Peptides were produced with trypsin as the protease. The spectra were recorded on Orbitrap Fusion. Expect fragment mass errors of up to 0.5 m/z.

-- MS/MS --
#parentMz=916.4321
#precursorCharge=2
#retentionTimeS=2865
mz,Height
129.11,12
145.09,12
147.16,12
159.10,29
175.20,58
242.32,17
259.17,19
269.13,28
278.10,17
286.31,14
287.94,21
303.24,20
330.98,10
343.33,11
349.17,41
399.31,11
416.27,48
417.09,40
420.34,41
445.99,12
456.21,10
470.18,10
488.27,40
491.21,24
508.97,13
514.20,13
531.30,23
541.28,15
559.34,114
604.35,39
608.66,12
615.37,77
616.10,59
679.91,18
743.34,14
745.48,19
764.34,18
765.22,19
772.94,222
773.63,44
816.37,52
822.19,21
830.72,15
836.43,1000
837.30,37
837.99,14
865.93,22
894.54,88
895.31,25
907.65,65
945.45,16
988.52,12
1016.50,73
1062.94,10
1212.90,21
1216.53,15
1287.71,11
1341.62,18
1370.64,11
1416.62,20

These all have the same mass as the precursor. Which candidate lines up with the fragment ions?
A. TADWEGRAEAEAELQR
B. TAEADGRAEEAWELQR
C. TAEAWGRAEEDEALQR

Answer: A

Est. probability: 0.99
Marked peaks: {"immonium W": 159.10, "y1+": 175.20, "b3+": 287.94, "y2+": 303.24, "y3+": 416.27, "y11++": 615.37, "y13++": 772.94, "y15++": 865.93, "precursor-H2O++": 907.65}